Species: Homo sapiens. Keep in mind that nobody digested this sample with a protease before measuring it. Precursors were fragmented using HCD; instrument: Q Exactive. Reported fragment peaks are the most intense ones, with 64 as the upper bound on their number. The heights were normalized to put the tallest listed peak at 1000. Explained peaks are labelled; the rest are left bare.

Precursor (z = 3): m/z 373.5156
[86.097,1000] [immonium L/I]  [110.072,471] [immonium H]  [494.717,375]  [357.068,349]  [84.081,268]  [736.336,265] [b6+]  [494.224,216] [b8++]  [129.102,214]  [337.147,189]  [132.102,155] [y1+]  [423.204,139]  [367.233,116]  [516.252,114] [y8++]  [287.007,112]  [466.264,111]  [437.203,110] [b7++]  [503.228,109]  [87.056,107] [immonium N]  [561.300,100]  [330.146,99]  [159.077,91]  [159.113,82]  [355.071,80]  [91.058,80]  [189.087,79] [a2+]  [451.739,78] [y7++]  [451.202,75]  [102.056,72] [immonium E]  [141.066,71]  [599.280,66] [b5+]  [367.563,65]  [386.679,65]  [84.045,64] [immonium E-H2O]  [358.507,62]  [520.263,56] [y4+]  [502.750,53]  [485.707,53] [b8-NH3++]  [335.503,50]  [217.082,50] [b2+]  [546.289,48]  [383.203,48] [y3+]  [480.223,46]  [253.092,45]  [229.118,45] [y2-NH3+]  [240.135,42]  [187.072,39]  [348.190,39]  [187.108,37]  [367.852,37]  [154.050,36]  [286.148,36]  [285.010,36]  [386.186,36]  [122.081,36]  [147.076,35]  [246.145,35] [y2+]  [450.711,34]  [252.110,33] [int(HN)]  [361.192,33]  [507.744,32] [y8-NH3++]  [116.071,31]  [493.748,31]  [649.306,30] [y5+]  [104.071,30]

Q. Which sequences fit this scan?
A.
* SERPEHHNL (confidence 99%)